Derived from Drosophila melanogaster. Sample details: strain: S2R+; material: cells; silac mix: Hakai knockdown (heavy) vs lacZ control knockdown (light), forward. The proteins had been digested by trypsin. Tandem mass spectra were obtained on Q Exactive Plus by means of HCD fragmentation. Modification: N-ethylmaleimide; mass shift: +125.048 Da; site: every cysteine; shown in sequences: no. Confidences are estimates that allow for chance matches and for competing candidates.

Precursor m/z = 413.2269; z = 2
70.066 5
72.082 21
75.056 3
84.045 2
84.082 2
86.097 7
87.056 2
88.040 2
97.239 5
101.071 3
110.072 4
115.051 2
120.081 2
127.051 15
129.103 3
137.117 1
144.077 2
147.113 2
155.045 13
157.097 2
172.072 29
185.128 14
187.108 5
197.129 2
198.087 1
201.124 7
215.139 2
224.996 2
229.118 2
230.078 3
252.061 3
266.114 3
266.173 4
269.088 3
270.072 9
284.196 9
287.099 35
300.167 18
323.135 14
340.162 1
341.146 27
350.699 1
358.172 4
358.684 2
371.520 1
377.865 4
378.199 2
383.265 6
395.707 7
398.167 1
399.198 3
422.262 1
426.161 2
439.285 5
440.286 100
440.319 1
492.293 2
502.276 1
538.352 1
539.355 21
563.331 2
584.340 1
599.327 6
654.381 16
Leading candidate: GNDVGVVR[Label:13C(6)15N(4)]
Estimated probability: 99%
PTMs: a heavy SILAC label on R8
Precursor mass error: +1.5 ppm
Share of listed intensity explained: 61%
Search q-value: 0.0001
Protein: FI21236p1 (rump, Q9VHC7)
Neutral mass: 824.439 Da
Interpreted peaks: 72.082 is V immonium; 87.056 is N immonium; 88.040 is D immonium; 129.103 is int. VG-CO; 144.077 is a2; 155.045 is b2-NH3; 157.097 is int. VG; 172.072 is b2; 185.128 is y1; 230.078 is int. ND; 269.088 is b3-H2O; 270.072 is b3-NH3; 284.196 is y2; 287.099 is b3; 383.265 is y3; 426.161 is b5-NH3; 440.286 is y4; 539.355 is y5; 654.381 is y6